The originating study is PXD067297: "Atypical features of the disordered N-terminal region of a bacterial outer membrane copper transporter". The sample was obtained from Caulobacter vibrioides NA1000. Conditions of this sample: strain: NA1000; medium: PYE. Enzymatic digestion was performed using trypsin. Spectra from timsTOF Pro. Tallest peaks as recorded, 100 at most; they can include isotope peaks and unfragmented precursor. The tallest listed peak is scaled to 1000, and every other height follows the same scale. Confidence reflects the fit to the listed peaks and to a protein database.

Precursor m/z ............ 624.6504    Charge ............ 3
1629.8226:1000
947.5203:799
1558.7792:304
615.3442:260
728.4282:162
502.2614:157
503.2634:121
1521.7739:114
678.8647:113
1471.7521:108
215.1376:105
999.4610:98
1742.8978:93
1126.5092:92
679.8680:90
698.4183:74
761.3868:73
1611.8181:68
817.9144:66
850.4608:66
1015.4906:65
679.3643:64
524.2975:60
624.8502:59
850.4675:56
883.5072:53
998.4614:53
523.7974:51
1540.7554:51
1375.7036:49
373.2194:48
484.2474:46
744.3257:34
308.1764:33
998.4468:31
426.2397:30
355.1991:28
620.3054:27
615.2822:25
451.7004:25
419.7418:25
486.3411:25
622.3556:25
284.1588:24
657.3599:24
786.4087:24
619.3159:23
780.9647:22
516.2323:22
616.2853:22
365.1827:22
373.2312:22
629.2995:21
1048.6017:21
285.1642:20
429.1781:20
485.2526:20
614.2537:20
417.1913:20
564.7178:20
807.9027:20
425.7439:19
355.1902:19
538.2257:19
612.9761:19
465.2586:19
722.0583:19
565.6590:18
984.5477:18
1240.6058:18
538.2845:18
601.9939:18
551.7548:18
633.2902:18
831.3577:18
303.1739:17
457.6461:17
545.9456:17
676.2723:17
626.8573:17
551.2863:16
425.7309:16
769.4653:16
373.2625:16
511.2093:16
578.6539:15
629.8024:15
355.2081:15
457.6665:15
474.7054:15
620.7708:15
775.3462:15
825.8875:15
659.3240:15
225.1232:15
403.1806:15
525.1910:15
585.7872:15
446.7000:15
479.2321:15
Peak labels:
373.2194 y3 +TPR
502.2614 y4 +E
615.3442 y5 +L
308.1764 y5 2+
728.4282 y6 +L
984.5477 y9 +GAQ
678.8647 y12 2+ +DRT
1471.7521 y13 +D
1558.7792 y14 +S
1629.8226 y15 +A
1742.8978 y16 +I
516.2323 b5
629.2995 b12 2+
355.2081 y3-H2O
484.2474 y4-H2O
419.7418 y7-H2O 2+
1540.7554 y14-H2O
1611.8181 y15-H2O
225.1232 b2-H2O
998.4468 b10-H2O
1126.5092 b11-H2O
620.3054 b12-H2O 2+
215.1376 a2
485.2526 y4-H2O 13C
629.8024 b12 2+ 13C
679.3643 y12 2+ 13C
679.8680 y12 2+ 13C2
Likeliest peptide: EIASDDRTGAQLLETPR - firm, 99%
Monoisotopic mass: 1870.9385 Da; Share of listed intensity explained: 50%; Backbone bonds with an ion: 10 of 16; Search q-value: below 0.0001; Observed mass: 1870.929 Da